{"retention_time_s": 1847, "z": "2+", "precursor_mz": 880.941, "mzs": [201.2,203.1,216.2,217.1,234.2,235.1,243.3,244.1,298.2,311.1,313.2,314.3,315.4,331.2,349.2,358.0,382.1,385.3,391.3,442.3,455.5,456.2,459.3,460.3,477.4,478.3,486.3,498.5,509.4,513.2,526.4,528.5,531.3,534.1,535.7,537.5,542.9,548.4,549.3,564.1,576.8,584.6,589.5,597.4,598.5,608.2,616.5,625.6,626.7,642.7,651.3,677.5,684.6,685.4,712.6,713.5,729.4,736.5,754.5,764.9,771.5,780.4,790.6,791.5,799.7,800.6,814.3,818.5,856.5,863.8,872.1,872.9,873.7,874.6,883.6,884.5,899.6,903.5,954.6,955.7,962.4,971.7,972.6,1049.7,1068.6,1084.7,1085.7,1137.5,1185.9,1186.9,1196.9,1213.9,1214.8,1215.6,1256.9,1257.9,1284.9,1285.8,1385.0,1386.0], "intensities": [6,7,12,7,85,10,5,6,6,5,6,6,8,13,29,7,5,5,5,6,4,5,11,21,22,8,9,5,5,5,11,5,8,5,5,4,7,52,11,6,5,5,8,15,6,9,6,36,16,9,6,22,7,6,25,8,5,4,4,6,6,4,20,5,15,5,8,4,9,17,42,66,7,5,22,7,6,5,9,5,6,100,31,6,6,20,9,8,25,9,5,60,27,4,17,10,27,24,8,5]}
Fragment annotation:
234.2  y2
477.4  y4
548.4  y5
677.5  y6
790.6  y7
1049.7  y10
455.5  b4
526.4  b5
625.6  b6
712.6  b7
799.7  b8
856.5  b9
971.7  b10
1084.7  b11
1213.9  b12
1284.9  b13
331.2  y3-H2O
459.3  y4-H2O
460.3  y4-NH3
531.3  y5-NH3
509.4  b5-NH3
954.6  b10-NH3
498.5  a5
684.6  a7
872.1  precursor-H2O²⁺
478.3  y4 13C
549.3  y5 13C
626.7  b6 13C
713.5  b7 13C
791.5  y7 13C
800.6  b8 13C
955.7  b10-NH3 13C
972.6  b10 13C
1085.7  b11 13C
1214.8  b12 13C
1285.8  b13 13C
Possible identities: {"RLANAVSSGDLEAQDSK": "99%"}
Modified residues: none; Formula: C71H121N23O29; Monoisotopic mass: 1759.8701 Da; Bond coverage: 11 of 16; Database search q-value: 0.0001; Precursor neutral mass: 1759.867 Da; Residues whose order the peaks leave open: R1-N4, Q14-D15, S16-K17

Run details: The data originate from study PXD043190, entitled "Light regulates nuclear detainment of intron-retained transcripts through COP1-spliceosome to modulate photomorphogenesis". Species sampled: Arabidopsis thaliana. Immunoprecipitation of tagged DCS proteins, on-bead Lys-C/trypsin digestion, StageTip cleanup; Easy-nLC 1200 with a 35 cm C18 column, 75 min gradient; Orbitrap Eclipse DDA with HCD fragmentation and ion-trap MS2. Sample conditions: genotype: DCS4 overexpression (Flag tag); treatment: immunoprecipitation bait DCS4 (Flag tag). Peptides were produced with trypsin as the protease. Peptides were fragmented with HCD. Fragments were measured at unit resolution, so match them within 0.5 m/z.